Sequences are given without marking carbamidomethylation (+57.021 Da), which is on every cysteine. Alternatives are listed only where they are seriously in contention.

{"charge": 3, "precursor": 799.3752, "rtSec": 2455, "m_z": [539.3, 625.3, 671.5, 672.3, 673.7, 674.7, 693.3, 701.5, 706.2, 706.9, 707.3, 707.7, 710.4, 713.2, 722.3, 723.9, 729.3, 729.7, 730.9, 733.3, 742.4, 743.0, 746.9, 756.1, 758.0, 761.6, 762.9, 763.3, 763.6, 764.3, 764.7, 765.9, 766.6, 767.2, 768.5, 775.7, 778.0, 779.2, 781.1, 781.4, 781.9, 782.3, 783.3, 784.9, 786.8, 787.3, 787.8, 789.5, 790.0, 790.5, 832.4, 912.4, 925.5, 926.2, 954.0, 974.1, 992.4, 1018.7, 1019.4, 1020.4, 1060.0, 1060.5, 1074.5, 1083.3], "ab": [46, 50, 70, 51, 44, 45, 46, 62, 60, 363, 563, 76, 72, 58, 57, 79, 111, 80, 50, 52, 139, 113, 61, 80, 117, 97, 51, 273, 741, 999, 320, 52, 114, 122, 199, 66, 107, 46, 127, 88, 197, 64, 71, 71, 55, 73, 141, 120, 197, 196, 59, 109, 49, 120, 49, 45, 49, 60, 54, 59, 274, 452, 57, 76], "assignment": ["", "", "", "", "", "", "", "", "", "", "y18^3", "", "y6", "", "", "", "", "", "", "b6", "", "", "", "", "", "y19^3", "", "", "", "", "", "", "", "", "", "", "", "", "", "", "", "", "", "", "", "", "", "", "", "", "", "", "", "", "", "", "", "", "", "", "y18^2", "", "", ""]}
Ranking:
1. NYPDDKFRPEASHEGYAPFR - fairly high
Modified residues: none | Molecular formula: C108H150N30O33 | Theoretical neutral mass: 2395.0982 Da | Error: +2.3 ppm | Explained intensity: 12% | Bond coverage: 4 of 19 | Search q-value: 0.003 | Precursor neutral mass: 2395.104 Da

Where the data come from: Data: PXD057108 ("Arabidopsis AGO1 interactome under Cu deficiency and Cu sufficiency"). This one is from Arabidopsis thaliana. Recorded for this sample: strain: Col-0; material: seedlings; time: 12 days growth; extract: Strep-Tactin affinity purification of TST-AGO1 complexes. The peptides come from proteins digested with trypsin. MS instrument: Orbitrap Fusion | fragmentation: CID. Expect fragment mass errors of up to 0.5 m/z.